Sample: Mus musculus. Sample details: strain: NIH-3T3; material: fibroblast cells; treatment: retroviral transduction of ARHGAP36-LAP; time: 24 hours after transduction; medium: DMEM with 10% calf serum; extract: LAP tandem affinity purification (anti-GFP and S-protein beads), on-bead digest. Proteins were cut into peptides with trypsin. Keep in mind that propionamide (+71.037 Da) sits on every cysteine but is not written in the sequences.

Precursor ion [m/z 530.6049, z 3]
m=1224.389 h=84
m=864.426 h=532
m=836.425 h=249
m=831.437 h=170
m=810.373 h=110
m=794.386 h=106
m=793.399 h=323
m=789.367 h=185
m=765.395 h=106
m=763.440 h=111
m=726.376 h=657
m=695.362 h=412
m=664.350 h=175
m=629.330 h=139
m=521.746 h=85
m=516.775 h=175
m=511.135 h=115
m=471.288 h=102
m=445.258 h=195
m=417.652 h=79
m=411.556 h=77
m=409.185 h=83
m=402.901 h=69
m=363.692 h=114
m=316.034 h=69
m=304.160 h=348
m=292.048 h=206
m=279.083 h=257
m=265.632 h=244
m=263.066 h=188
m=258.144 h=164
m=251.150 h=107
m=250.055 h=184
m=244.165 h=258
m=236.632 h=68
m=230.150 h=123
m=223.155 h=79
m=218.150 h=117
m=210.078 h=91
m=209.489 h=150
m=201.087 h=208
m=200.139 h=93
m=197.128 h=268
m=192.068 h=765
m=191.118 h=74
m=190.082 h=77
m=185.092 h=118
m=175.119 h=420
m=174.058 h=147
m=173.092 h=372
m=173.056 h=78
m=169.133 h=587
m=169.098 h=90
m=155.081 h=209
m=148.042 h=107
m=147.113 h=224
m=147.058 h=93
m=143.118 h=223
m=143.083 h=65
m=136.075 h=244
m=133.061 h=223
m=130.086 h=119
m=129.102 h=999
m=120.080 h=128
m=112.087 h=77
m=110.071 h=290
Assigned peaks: 175.119 is y1 +R; 304.160 is y2 +E; 265.632 is y4(2+) +PE; 629.330 is y5 +V; 726.376 is y6 +P; 363.692 is y6(2+); 695.362 is y14(2+); 201.087 is b2 +AE; 793.399 is b9; 864.426 is b10 +A; 173.092 is a2; 765.395 is a9; 112.087 is Imm-R-NH3
First choice: AEGPRPGGAAPVPEER (probable, 90%)
Elemental formula: C67H108N22O23 | Theoretical neutral mass: 1588.7958 Da | Mass error: -1.8 ppm | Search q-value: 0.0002 | Organism: Mus musculus